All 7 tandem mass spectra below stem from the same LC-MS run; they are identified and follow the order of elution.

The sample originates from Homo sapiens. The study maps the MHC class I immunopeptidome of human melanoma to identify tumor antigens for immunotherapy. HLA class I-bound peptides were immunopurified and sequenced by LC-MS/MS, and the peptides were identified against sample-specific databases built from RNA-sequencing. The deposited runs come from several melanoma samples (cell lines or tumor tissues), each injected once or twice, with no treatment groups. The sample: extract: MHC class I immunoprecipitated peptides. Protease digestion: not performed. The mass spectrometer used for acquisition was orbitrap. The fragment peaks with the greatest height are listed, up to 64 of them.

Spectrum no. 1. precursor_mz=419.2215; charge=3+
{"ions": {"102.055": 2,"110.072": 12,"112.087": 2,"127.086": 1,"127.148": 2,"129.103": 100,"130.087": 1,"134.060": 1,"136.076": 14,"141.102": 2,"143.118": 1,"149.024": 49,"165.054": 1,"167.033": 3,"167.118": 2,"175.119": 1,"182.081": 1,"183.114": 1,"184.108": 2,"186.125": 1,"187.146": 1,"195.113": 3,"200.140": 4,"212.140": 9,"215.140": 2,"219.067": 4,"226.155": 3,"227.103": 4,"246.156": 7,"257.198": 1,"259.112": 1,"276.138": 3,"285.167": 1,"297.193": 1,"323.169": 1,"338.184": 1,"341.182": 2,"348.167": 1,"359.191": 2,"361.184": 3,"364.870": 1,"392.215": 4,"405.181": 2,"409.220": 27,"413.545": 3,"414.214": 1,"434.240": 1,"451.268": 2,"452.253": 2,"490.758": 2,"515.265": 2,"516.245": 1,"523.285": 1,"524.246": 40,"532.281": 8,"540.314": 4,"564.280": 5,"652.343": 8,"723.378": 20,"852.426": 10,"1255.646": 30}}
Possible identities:
- KM(+15.99)KEAKDARY - confident, 99%
Mods: oxidation on M2
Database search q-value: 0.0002
Protein match: Rho guanine nucleotide exchange factor 2 (ARHGEF2, Q92974)
Residues: 27-36
Species: Homo sapiens
Measured neutral mass: 1254.643 Da
Peak labels:
| m/z | ion |
|---|---|
| 102.06 | E immonium |
| 112.09 | R-NH3 immonium |
| 136.08 | Y immonium |
| 182.08 | y1 |
| 212.14 | b2-CH4SO |
| 259.11 | b2-NH3 |
| 276.14 | b2 |
| 338.18 | y2 |
| 405.18 | int(M(+15.99)KE) |
| 409.22 | y3 |
| 413.55 | parent-NH3+++ |
| 490.76 | y8++ |
| 515.27 | b4-H2O |
| 516.25 | b4-NH3 |
| 524.25 | y4 |
| 532.28 | y9-CH4SO++ |
| 540.31 | b5-CH4SO |
| 564.28 | y9++ |
| 652.34 | y5 |
| 723.38 | y6 |
| 852.43 | y7 |
| 1255.65 | parent |

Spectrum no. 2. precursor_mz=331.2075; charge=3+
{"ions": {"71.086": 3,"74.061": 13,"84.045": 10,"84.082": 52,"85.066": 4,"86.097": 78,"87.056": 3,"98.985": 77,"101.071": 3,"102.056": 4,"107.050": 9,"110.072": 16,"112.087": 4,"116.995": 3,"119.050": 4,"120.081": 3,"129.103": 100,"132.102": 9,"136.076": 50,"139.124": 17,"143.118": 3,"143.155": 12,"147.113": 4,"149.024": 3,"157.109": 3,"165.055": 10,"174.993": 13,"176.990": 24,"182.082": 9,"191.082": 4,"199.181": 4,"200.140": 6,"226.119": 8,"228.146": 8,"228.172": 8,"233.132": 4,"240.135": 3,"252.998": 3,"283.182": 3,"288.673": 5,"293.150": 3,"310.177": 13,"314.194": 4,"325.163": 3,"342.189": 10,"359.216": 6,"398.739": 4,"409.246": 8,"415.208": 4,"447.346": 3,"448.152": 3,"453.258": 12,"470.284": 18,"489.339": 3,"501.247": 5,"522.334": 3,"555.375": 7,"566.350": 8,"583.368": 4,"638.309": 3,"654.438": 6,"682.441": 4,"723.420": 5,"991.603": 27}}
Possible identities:
- RANKLVKY - confident, 99%
Mods: none
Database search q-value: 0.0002
Measured neutral mass: 990.601 Da
Peak labels:
| m/z | ion |
|---|---|
| 84.08 | K-NH3 immonium |
| 86.10 | L/I immonium |
| 87.06 | N immonium |
| 112.09 | R-NH3 immonium |
| 136.08 | Y immonium |
| 182.08 | y1 |
| 228.15 | b2 |
| 283.18 | b5-H2O++ |
| 293.15 | y2-NH3 |
| 310.18 | y2 |
| 314.19 | a3 |
| 325.16 | b3-NH3 |
| 342.19 | b3 |
| 409.25 | y3 |
| 453.26 | b4-NH3 |
| 470.28 | b4 |
| 522.33 | y4 |
| 555.38 | a5 |
| 583.37 | b5 |
| 654.44 | a6 |
| 682.44 | b6 |
| 991.60 | parent |

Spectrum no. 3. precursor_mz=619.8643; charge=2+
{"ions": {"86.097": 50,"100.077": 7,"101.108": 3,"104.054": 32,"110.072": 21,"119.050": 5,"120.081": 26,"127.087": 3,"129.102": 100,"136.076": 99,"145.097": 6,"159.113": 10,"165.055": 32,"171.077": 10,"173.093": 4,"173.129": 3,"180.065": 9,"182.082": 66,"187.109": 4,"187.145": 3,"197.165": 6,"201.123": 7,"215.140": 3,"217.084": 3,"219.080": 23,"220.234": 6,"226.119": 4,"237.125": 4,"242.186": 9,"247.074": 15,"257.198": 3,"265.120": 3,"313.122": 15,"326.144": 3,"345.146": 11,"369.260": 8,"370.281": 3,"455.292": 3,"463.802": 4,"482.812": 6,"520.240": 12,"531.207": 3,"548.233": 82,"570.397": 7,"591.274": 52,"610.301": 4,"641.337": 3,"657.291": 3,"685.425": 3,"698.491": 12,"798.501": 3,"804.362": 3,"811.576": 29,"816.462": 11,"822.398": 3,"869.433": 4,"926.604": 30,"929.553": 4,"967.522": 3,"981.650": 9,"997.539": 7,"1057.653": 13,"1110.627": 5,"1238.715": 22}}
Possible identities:
- KLKKSLIDMY - confident, 99%
Mods: none
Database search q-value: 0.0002
Protein match: Dynamin-like GTPase OPA1, mitochondrial (OPA1, O60313)
Residues: 259-268
Species: Homo sapiens
Measured neutral mass: 1237.714 Da
Peak labels:
| m/z | ion |
|---|---|
| 86.10 | L/I immonium |
| 101.11 | a1 |
| 104.05 | M immonium |
| 136.08 | Y immonium |
| 173.13 | int(SL-CO) |
| 182.08 | y1 |
| 201.12 | int(SL) |
| 219.08 | int(DM-CO) |
| 242.19 | b2 |
| 247.07 | int(DM) |
| 257.20 | int(KK) |
| 313.12 | y2 |
| 370.28 | b3 |
| 455.29 | b8-NH3++ |
| 463.80 | b8++ |
| 698.49 | b6 |
| 811.58 | b7 |
| 869.43 | y7 |
| 926.60 | b8 |
| 997.54 | y8 |
| 1057.65 | b9 |
| 1110.63 | y9 |
| 1238.72 | parent |

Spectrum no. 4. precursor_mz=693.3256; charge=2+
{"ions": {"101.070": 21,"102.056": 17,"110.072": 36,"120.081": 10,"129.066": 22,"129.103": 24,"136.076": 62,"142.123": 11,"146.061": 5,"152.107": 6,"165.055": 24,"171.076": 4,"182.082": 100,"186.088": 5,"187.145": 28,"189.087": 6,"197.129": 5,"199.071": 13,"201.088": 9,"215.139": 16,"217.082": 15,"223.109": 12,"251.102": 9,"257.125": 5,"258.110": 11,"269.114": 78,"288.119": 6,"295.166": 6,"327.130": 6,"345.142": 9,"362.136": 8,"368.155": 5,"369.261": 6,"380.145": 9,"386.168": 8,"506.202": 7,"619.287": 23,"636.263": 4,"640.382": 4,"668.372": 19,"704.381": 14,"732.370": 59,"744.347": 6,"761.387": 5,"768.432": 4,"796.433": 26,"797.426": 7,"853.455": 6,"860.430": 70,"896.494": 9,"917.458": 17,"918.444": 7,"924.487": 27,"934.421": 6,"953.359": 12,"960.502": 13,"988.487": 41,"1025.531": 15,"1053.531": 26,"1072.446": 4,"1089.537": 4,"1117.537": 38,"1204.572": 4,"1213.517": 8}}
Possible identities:
- SM(+15.99)RDLIQGAESY - confident, 99%
Mods: oxidation on M2
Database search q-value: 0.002
Protein match: GRIP and coiled-coil domain-containing protein 2 (GCC2, Q8IWJ2)
Residues: 1008-1019
Species: Homo sapiens
Measured neutral mass: 1384.637 Da
Peak labels:
| m/z | ion |
|---|---|
| 101.07 | Q immonium |
| 102.06 | E immonium |
| 129.07 | int(GA) |
| 136.08 | Y immonium |
| 171.08 | b2-CH4SO |
| 182.08 | y1 |
| 186.09 | int(QG) |
| 189.09 | int(ES-CO) |
| 199.07 | int(ES-H2O) |
| 201.09 | int(AE) |
| 217.08 | int(ES) |
| 251.10 | y2-H2O |
| 257.13 | int(QGA) |
| 258.11 | int(GAE) |
| 269.11 | y2 |
| 288.12 | int(AES) |
| 345.14 | int(GAES) |
| 380.15 | y3-H2O |
| 386.17 | int(QGAE) |
| 506.20 | b4 |
| 619.29 | b5 |
| 636.26 | y6-H2O |
| 668.37 | b6-CH4SO |
| 704.38 | a6 |
| 732.37 | b6 |
| 796.43 | b7-CH4SO |
| 853.46 | b8-CH4SO |
| 860.43 | b7 |
| 917.46 | b8 |
| 924.49 | b9-CH4SO |
| 988.49 | b9 |
| 1053.53 | b10-CH4SO |
| 1089.54 | a10 |
| 1117.54 | b10 |
| 1204.57 | b11 |

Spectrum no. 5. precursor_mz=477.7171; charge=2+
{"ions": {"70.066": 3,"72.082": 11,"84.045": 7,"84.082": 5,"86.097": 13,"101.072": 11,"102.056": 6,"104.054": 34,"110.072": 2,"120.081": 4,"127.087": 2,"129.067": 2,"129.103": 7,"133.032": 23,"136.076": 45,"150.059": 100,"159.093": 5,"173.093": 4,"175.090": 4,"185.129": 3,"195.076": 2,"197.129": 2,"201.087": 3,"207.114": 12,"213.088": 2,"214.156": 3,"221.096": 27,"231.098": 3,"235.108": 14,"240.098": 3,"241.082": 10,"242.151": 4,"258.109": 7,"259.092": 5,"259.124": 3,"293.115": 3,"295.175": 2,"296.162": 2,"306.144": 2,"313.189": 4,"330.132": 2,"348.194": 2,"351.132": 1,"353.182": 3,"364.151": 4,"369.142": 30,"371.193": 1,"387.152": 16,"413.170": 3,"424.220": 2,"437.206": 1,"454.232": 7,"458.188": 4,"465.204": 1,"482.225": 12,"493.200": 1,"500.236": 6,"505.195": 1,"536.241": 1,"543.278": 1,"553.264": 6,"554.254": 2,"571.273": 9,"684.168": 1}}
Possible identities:
- EEQIAYAM - confident, 99%
Mods: none
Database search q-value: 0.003
Protein match: 26S proteasome non-ATPase regulatory subunit 4 (PSMD4, P55036)
Residues: 284-291
Species: Homo sapiens
Measured neutral mass: 953.420 Da
Peak labels:
| m/z | ion |
|---|---|
| 84.05 | E-H2O immonium |
| 86.10 | L/I immonium |
| 101.07 | Q immonium |
| 102.06 | a1 |
| 104.05 | M immonium |
| 136.08 | Y immonium |
| 150.06 | y1 |
| 185.13 | int(IA) |
| 207.11 | int(AY-CO) |
| 214.16 | int(QI-CO) |
| 221.10 | y2 |
| 231.10 | a2 |
| 235.11 | int(AY) |
| 240.10 | int(EQ-H2O) |
| 241.08 | b2-H2O |
| 242.15 | int(QI) |
| 258.11 | int(EQ) |
| 259.09 | b2 |
| 306.14 | int(AYA) |
| 313.19 | int(QIA) |
| 348.19 | int(IAY) |
| 353.18 | int(EQI-H2O) |
| 369.14 | b3-H2O |
| 371.19 | int(EQI) |
| 387.15 | b3 |
| 482.23 | b4-H2O |
| 500.24 | b4 |
| 543.28 | a5 |
| 553.26 | b5-H2O |
| 571.27 | b5 |

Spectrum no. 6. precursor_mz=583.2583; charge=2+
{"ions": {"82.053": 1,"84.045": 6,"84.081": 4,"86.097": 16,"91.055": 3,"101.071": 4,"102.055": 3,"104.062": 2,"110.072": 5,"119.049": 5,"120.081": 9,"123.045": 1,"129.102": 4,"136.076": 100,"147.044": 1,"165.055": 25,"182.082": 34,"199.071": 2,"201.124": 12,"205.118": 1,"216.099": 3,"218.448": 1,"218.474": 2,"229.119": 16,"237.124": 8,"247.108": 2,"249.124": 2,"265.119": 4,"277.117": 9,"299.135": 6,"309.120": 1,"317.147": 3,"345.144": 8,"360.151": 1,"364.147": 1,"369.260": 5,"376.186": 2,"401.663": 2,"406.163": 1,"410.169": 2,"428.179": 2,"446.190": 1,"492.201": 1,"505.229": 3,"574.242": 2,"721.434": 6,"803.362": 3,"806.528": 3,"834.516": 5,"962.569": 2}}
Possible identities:
- VEFESQTYY - confident, 99%
Mods: none
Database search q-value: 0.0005
Protein match: E3 ubiquitin-protein ligase UBR3 (UBR3, Q6ZT12)
Residues: 561-569
Species: Homo sapiens
Measured neutral mass: 1164.502 Da
Peak labels:
| m/z | ion |
|---|---|
| 84.05 | E-H2O immonium |
| 101.07 | Q immonium |
| 102.06 | E immonium |
| 120.08 | F immonium |
| 136.08 | Y immonium |
| 182.08 | y1 |
| 201.12 | a2 |
| 216.10 | int(SQ) |
| 229.12 | b2 |
| 237.12 | int(TY-CO) |
| 247.11 | int(TY-H2O) |
| 249.12 | int(EF-CO) |
| 265.12 | int(TY) |
| 277.12 | int(EF) |
| 299.14 | int(SQT-H2O) |
| 317.15 | int(SQT) |
| 345.14 | y2 |
| 364.15 | int(FES) |
| 376.19 | b3 |
| 406.16 | int(EFE) |
| 428.18 | y3-H2O |
| 446.19 | y3 |
| 505.23 | b4 |
| 574.24 | y4 |
| 803.36 | b7-H2O |

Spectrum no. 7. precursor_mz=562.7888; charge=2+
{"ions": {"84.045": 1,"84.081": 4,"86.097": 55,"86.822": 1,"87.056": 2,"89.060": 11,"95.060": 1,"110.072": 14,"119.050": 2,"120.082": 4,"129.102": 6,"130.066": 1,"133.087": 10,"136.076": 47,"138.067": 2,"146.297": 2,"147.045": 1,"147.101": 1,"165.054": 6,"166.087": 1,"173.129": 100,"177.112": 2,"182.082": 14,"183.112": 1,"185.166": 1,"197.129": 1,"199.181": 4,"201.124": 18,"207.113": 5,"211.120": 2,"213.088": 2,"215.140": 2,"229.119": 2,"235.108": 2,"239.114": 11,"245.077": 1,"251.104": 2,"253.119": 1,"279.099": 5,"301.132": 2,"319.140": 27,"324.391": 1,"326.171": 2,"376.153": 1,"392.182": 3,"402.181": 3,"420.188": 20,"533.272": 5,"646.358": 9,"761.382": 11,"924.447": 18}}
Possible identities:
- SLYDLITHY - confident, 99%
Mods: none
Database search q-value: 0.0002
Protein match: 1-phosphatidylinositol 4,5-bisphosphate phosphodiesterase gamma-1 (PLCG1, P19174)
Residues: 631-639
Species: Homo sapiens
Measured neutral mass: 1123.563 Da
Peak labels:
| m/z | ion |
|---|---|
| 86.10 | L/I immonium |
| 110.07 | H immonium |
| 136.08 | Y immonium |
| 173.13 | a2 |
| 182.08 | y1 |
| 183.11 | b2-H2O |
| 197.13 | int(IT-H2O) |
| 201.12 | b2 |
| 211.12 | int(TH-CO) |
| 215.14 | int(IT) |
| 229.12 | int(DL) |
| 239.11 | int(TH) |
| 251.10 | int(YD-CO) |
| 279.10 | int(YD) |
| 301.13 | y2-H2O |
| 319.14 | y2 |
| 392.18 | int(LYD) |
| 402.18 | y3-H2O |
| 420.19 | y3 |
| 533.27 | y4 |
| 646.36 | y5 |
| 761.38 | y6 |
| 924.45 | y7 |